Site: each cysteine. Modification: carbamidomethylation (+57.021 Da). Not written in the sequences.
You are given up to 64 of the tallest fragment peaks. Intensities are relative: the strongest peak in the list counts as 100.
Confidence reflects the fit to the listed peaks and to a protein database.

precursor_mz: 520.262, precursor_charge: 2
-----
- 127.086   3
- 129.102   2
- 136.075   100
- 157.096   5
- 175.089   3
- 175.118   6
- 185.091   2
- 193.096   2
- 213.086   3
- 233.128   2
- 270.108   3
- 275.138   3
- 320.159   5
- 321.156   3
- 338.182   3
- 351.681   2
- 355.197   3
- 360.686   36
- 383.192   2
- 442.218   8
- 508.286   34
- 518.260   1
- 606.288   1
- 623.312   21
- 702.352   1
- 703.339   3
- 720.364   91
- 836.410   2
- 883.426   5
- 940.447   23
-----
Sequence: VGYPDGLYR
How sure: very strong
PTMs: none
Chemical formula: C48H70N12O14
Intensity explained: 95%
Bonds covered: 7 of 8
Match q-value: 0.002
Residues the ladder does not order: G6-L7
Assigned peaks: 175.118 [y1] | 338.182 [y2] | 508.286 [y4] | 623.312 [y5] | 720.364 [y6] | 360.686 [y6^2+] | 883.426 [y7] | 442.218 [y7^2+] | 940.447 [y8] | 157.096 [b2] | 320.159 [b3] | 321.156 [y2-NH3] | 606.288 [y5-NH3] | 703.339 [y6-NH3] | 351.681 [y6-H2O^2+] | 129.102 [a2] | 185.091 [PD-CO internal] | 213.086 [PD internal] | 270.108 [PDG internal] | 383.192 [PDGL internal] | 136.075 [imm Y]

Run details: Source species: Methanococcus maripaludis. Sample conditions: material: Strep-Tactin affinity-purified protein complexes. The digest was prepared with trypsin. For these measurements the instrument was Orbitrap Fusion Lumos.